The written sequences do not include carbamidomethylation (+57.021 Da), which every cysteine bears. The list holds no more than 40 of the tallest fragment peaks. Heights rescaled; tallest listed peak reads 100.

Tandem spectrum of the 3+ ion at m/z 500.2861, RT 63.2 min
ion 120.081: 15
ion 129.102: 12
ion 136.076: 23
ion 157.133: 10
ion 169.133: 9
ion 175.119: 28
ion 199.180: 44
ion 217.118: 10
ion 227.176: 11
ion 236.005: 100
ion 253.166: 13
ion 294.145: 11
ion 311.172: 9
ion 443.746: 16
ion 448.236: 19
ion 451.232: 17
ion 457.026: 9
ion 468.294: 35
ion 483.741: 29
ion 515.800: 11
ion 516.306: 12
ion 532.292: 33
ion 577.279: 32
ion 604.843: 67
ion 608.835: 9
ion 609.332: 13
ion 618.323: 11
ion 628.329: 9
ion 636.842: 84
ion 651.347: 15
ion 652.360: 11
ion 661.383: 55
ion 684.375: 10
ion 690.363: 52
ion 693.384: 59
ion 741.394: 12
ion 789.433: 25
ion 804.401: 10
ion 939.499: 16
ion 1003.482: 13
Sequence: ILLRPSGTEPM(ox)IR
Posterior probability: 0.90
Monoisotopic mass: 1497.8337 Da | Explained intensity: 46% | Backbone bonds with an ion: 5 of 12 | Taxon: Mycobacterium tuberculosis | Order not fixed by the main ion series: L3-R4, P5-E9, P10-I12
Matched peaks: [(175.119, "y1+"), (199.180, "a2+"), (227.176, "b2+"), (468.294, "y4-CH4SO+"), (532.292, "y4+"), (604.843, "y11-CH4SO++"), (628.329, "y11-NH3++"), (636.842, "y11++"), (661.383, "y12-CH4SO++"), (684.375, "y12-H2O++"), (693.384, "y12++"), (1003.482, "y9+")]

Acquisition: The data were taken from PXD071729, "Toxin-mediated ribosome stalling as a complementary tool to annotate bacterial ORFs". The sample was prepared from Mycobacterium tuberculosis H37Rv. Peptides were generated by digestion with trypsin. Spectrometer: Orbitrap Eclipse.